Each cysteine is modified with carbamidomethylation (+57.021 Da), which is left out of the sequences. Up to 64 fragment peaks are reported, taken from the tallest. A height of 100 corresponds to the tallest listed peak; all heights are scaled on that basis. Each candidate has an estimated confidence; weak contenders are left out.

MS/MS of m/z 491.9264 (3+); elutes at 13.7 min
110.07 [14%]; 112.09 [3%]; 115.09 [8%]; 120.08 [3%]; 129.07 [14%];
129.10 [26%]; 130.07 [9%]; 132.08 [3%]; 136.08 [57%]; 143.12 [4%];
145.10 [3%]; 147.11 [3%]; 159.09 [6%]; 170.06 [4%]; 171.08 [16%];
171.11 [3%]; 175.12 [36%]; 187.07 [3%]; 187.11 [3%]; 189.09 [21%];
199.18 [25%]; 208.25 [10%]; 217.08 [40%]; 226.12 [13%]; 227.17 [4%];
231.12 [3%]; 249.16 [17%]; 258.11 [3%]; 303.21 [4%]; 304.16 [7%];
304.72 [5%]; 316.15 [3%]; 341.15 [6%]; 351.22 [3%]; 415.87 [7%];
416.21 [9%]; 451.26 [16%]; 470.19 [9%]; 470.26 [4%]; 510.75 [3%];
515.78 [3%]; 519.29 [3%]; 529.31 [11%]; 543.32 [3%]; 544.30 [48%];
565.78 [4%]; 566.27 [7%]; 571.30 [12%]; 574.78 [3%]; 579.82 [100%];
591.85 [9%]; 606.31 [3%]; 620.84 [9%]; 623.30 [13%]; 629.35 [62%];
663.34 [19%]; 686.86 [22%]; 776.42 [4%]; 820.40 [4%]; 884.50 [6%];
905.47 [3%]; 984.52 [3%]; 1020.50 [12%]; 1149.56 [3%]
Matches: {"TDVAGEAEKLRER": "very high, 99%"}
Theoretical neutral mass: 1472.7583 Da; Mass error: -0.6 ppm; Backbone bonds with an ion: 8 of 12; Observed mass: 1472.757 Da; Order not shown by the fragments: G5-E6, A7-E8, K9-R11
Peak identities: 175.12 y1 +R, 304.16 y2 +E, 351.22 y5 2+ +KLR, 451.26 y7 2+ +AE, 544.30 y9 2+ +GE, 579.82 y10 2+ +A, 629.35 y11 2+ +V, 686.86 y12 2+ +D, 217.08 b2 +TD, 316.15 b3 +V, 884.50 y7-NH3, 571.30 y10-NH3 2+, 620.84 y11-NH3 2+, 189.09 a2, 129.07 AG internal, 143.12 VA-CO internal, 171.11 VA internal, 187.07 GE internal, 258.11 AGE internal, 112.09 immonium R-NH3

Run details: The digesting enzyme was trypsin. How were the spectra acquired? On Q Exactive, using HCD.